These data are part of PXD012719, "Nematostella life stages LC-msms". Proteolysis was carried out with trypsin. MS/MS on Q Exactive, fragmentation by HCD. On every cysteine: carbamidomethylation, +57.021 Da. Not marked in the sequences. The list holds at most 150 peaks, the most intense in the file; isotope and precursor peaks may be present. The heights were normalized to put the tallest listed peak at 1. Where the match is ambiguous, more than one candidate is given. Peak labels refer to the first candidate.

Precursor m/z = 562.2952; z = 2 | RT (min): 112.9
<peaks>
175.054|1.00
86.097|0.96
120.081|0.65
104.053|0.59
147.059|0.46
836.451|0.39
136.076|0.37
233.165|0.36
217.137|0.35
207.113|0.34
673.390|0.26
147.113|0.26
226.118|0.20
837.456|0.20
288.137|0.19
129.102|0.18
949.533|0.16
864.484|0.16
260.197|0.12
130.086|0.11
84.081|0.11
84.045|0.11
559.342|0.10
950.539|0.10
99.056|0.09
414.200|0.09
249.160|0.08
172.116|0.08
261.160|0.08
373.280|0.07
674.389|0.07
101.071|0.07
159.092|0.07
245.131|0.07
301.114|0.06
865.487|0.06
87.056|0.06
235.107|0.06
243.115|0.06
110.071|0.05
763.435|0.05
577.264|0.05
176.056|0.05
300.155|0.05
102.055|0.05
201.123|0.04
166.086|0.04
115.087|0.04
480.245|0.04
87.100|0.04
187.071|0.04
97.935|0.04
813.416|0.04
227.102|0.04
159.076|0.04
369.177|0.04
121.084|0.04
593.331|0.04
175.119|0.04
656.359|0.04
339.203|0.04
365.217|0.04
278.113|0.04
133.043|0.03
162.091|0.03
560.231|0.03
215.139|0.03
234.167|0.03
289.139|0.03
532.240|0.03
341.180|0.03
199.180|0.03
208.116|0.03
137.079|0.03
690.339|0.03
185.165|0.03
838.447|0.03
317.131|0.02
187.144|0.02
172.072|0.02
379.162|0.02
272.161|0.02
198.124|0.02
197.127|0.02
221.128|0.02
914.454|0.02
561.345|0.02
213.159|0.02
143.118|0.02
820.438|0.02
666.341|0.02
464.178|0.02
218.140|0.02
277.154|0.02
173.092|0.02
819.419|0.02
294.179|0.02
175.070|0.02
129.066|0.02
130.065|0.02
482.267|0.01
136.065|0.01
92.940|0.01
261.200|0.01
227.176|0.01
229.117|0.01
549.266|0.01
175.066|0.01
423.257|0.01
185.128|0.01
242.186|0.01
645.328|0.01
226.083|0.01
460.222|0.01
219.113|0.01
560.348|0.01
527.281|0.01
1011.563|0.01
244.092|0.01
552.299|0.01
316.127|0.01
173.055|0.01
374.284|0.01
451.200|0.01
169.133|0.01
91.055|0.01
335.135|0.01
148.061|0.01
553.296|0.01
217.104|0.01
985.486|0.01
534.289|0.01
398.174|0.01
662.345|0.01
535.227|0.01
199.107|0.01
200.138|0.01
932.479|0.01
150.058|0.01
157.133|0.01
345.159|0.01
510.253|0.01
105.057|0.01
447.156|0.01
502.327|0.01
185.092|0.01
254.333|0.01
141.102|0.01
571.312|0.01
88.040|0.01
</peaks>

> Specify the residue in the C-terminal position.
K = lysine.

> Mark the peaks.
y1 +K 147.113, y2 +L 260.197, y3 +L 373.280, y4 +E 502.327, y5 +G 559.342, y6 +N 673.390, y7 +Y 836.451, y8 +L 949.533, b1 +[Carbamyl]-M 175.054, b2 +L 288.137, b3 +Y 451.200, y1-H2O 129.102, y1-NH3 130.086, y2-H2O 242.186, y6-NH3 656.359, y7-NH3 819.419, a1 147.059, internal GE-CO 159.076, internal NG 172.072, internal GE 187.071, internal LL-CO 199.180, internal LL 227.176, internal LY-CO 249.160, internal LY 277.154, internal YN 278.113, internal GEL 300.155, internal NGE 301.114, internal YNG 335.135, internal NGEL 414.200, internal YNGE 464.178, immonium E-H2O 84.045, immonium K-NH3 84.081, immonium L/I 86.097, immonium N 87.056, immonium E 102.055, immonium M 104.053, immonium Y 136.076, immonium L/I 13C 87.100, immonium M 13C 105.057, immonium Y 13C 137.079, a1 13C 148.061, y2 13C 261.200, b2 13C 289.139, y3 13C 374.284, y5 13C 560.348, y6 13C 674.389, y7 13C 837.456, y8 13C 950.539

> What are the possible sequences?
[Carbamyl]-MLYNGELLK
Posterior probability: 90%

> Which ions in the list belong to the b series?
b1, b2 and b3.

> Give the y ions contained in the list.
y1, y2, y3, y4, y5, y6, y7 and y8.